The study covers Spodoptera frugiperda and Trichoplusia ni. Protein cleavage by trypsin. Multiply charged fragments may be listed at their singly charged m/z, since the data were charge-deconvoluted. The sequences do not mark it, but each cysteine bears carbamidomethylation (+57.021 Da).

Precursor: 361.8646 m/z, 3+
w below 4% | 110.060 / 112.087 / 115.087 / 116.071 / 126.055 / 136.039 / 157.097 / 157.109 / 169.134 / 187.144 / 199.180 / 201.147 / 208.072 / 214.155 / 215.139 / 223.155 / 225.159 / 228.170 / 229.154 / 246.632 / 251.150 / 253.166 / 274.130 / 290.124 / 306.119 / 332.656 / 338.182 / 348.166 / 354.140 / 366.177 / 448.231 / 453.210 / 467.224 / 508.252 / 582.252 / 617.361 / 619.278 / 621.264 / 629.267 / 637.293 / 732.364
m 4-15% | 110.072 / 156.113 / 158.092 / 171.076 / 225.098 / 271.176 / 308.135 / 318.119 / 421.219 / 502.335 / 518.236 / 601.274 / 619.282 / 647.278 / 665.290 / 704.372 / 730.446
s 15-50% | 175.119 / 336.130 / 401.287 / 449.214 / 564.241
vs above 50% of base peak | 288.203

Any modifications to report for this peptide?
No, none.

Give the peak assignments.
| m/z | ion |
|---|---|
| 110.07 | Imm-H |
| 112.09 | Imm-R-NH3 |
| 157.11 | y1-H2O |
| 158.09 | y1-NH3 |
| 175.12 | y1 |
| 187.14 | internal TL-CO |
| 201.15 | y3 2+ |
| 215.14 | internal TL |
| 223.16 | internal HL-CO |
| 225.10 | internal SH |
| 251.15 | internal HL |
| 271.18 | y2-NH3 |
| 288.20 | y2 |
| 336.13 | b3-H2O |
| 338.18 | internal SHL |
| 354.14 | b3 |
| 366.18 | internal HLD |
| 401.29 | y3 |
| 449.21 | b4-H2O |
| 453.21 | internal SHLD |
| 467.22 | b4 |
| 502.34 | y4 |
| 564.24 | b5-H2O |
| 582.25 | b5 |
| 617.36 | y5 |
| 665.29 | b6-H2O |
| 730.45 | y6 |

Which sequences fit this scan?
  ESHLDTLLR (secure)

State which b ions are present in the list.
b3, b4 and b5.

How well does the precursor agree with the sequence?
The theoretical m/z is 361.8646, which gives an error of 0.0 ppm.

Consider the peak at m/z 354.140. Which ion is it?
m/z 354.140 is identified as b3, representing the first 3 residues (ESH), charge 1+.

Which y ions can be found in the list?
y1, y2, y3, y4, y5 and y6.